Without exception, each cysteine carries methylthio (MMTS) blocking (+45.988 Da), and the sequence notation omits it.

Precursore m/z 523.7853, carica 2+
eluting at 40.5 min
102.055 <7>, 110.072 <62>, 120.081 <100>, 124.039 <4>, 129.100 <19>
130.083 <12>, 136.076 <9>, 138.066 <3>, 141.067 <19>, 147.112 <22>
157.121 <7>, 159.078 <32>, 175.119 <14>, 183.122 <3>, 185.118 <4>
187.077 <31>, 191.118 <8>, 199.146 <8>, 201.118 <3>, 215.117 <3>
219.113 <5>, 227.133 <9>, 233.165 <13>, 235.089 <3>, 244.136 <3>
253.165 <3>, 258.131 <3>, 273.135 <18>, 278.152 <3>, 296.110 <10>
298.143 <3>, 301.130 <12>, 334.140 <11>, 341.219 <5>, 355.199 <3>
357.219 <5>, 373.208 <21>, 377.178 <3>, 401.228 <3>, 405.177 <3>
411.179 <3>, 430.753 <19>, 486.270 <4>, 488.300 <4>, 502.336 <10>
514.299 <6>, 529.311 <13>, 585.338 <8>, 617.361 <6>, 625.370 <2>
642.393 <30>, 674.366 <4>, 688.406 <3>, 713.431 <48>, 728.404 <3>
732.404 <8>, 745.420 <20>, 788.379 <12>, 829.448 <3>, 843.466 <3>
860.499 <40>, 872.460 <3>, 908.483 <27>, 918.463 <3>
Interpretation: GEFAIRPEK, probability 99%
PTMs: none
Formula: C47H75N13O14
Calculated monoisotopic mass: 1045.5556 Da
Error: +0.4 ppm
Intensity explained: 49%
Protein match: NADH-cytochrome b5 reductase 3 (A4GALT, A0A8V0YHD4)
Residues: 261-269
Measured neutral mass: 1045.556 Da
Residues the ladder does not order: G1-E2, P7-E8
Ion assignments:
102.055,E immonium
120.081,F immonium
147.112,y1
159.078,a2
191.118,int. FA-CO
219.113,int. FA
334.140,b3
355.199,y3-H2O
357.219,y6++
373.208,y3
405.177,b4
430.753,y7++
486.270,y8-H2O++
488.300,int. FAIR
529.311,y4
625.370,y5-NH3
642.393,y5
674.366,b6
713.431,y6
843.466,y7-NH3
860.499,y7

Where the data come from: The biological source of the sample is Gallus gallus. Experimental condition: strain: specific-pathogen-free White Leghorn; material: spleen; time: 4 days post-infection. Proteins were cut into peptides with trypsin. Recorded on Q Exactive.